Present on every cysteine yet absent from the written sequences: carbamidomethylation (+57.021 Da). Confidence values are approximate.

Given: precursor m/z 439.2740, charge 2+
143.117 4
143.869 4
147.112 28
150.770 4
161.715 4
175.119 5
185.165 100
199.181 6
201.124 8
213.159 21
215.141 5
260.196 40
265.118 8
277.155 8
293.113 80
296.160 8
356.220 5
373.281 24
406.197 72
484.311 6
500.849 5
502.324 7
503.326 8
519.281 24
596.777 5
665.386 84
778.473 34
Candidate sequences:
1) VLYEILK	confident
Chemical formula: C43H72N8O11 | Mass error: +1.6 ppm | Bond coverage: 6 of 6 | Protein match: Uncharacterized protein (B9G79_10575, A0A1Z3N978) | Observed mass: 876.533 Da | Residues the ladder does not order: none
Assignments:
y1: 147.112
a2: 185.165
b2: 213.159
y2: 260.196
YE-CO internal: 265.118
LY internal: 277.155
YE internal: 293.113
EIL internal: 356.220
y3: 373.281
LYE internal: 406.197
y4-H2O: 484.311
y4: 502.324
LYEI internal: 519.281
y5: 665.386
y6: 778.473

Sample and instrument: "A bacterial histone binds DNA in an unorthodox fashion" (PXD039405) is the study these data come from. Experimental condition: organism: Bdellovibrio bacteriovorus; material: cells; extract: whole cell extract; method: Q Exactive, HCD, 120 min gradient. Digestion was done with trypsin. Fragmented using HCD.